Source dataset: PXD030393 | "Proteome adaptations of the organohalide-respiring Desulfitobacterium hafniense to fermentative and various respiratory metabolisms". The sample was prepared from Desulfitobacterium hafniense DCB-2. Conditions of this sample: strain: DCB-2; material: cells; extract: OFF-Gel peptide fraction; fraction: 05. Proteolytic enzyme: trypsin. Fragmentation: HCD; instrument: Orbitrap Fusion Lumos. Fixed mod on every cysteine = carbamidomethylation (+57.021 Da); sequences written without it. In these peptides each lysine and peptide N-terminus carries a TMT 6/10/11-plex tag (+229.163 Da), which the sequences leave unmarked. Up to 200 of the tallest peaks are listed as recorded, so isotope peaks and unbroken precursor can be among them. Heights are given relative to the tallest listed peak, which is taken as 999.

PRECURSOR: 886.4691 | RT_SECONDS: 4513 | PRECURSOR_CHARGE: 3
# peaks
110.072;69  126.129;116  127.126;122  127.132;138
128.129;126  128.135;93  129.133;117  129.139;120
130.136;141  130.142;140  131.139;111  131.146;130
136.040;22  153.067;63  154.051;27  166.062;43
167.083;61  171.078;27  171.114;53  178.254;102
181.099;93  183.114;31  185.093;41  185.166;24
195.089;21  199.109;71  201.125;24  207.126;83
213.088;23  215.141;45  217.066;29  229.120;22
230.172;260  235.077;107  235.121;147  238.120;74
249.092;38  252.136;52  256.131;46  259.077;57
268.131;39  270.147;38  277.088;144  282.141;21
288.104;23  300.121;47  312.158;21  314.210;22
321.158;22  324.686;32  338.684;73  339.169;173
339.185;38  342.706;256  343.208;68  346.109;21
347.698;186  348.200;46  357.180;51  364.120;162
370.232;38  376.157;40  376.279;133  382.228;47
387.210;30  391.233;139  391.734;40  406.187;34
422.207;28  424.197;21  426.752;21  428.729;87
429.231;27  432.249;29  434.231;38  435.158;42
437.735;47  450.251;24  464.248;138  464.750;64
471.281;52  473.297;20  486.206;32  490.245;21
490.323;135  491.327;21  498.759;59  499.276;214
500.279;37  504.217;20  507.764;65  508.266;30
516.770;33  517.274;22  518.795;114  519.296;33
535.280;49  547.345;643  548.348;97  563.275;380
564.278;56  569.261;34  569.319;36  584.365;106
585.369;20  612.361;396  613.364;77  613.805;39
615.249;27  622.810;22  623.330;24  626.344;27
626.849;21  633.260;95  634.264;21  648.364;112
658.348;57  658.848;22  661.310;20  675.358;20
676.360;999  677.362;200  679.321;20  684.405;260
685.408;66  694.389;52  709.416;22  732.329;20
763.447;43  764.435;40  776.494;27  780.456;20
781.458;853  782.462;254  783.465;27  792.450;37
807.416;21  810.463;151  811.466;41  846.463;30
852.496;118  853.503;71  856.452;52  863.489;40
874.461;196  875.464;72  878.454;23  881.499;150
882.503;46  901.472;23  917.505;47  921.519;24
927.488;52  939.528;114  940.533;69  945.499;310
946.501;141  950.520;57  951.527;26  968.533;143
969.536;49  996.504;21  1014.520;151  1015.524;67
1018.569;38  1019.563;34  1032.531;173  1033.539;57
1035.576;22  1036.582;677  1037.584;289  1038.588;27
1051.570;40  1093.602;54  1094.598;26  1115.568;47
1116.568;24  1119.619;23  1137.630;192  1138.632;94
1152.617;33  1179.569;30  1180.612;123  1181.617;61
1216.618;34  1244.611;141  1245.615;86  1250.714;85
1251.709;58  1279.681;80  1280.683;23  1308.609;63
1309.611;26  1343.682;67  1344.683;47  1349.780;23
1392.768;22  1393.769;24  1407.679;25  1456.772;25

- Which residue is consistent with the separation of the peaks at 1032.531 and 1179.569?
  It works out to 147.038, which fits methionine (M) with oxidation (residue mass 147.035).

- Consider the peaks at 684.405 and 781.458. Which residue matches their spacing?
  A gap of 97.053 fits proline (P), residue mass 97.053.

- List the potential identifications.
  GM[Oxidation]ELPTASM[Oxidation]EVITPSAPHGNK - secure

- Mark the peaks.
  y1 376.279, y2 490.323, y3 547.345, y4 684.405, y4(2+) 342.706, y5 781.458, y5(2+) 391.233, y6 852.496, y6(2+) 426.752, y7 939.528, y8 1036.582, y8(2+) 518.795, y9 1137.630, y9(2+) 569.319, y10 1250.714, y11 1349.780, b2 434.231, b3 563.275, b4 676.360, b6 874.461, b7 945.499, b8 1032.531, b9 1179.569, b10 1308.609, b11 1407.679, y2-NH3 473.297, y5-NH3 764.435, y7-H2O 921.519, y8-H2O 1018.569, y9-H2O 1119.619, b2-CH4SO 370.232, b3-CH4SO 499.276, b4-CH4SO 612.361, b4-H2O 658.348, b5-CH4SO 709.416, b6-CH4SO 810.463, b6-H2O 856.452, b7-CH4SO 881.499, b7-H2O 927.488, b8-CH4SO 968.533, b8-H2O 1014.520, b9-CH4SO 1115.568, b10-CH4SO 1244.611, b11-CH4SO 1343.682, b12-CH4SO 1456.772, a3 535.280, a4 648.364, a6 846.463, a7 917.505, int PS-H2O 167.083, int PT-CO 171.114, int PT-H2O 181.099, int PS 185.093, int HG 195.089, int PT 199.109, int EV-CO 201.125, int PH-CO 207.126, int IT 215.141, int SM[Oxidation]-H2O 217.066, int EV 229.120, int SM[Oxidation] 235.077, int PH 235.121, int PSA-H2O 238.120, int M[Oxidation]E-CO 249.092, int PTA-H2O 252.136, int PSA 256.131, int M[Oxidation]E-H2O 259.077, int PTA 270.147, int M[Oxidation]E 277.088, int VIT 314.210, int SM[Oxidation]E-H2O 346.109, int PTAS 357.180, int SM[Oxidation]E 364.120, int M[Oxidation]EV 376.157, int PHGN 406.187, int ASM[Oxidation]E 435.158, int PSAPH 490.245, int PTASM[Oxidation] 504.217, int PTASM[Oxidation]E 633.260, imm(H) 110.072, whole tag 230.172, reporter 126.129, reporter 127.126, reporter 127.132, reporter 128.129, reporter 128.135, reporter 129.133, reporter 129.139, reporter 130.136, reporter 130.142, reporter 131.139, reporter 131.146, y4(2+) 13C 343.208, y5(2+) 13C 391.734, y2 13C 491.327, b3-CH4SO 13C 500.279, y8(2+) 13C 519.296, y3 13C 548.348, b3 13C 564.278, b4-CH4SO 13C 613.364, int PTASM[Oxidation]E 13C 634.264, b4 13C 677.362, y4 13C 685.408, y5 13C 782.462, y5 13C2 783.465, b6-CH4SO 13C 811.466, y6 13C 853.503, b6 13C 875.464, b7-CH4SO 13C 882.503, y7 13C 940.533, b7 13C 946.501, b8-CH4SO 13C 969.536, b8-H2O 13C 1015.524, b8 13C 1033.539, y8 13C 1037.584, y8 13C2 1038.588, b9-CH4SO 13C 1116.568, y9 13C 1138.632, b10-CH4SO 13C 1245.615, y10 13C 1251.709, b10 13C 1309.611, b11-CH4SO 13C 1344.683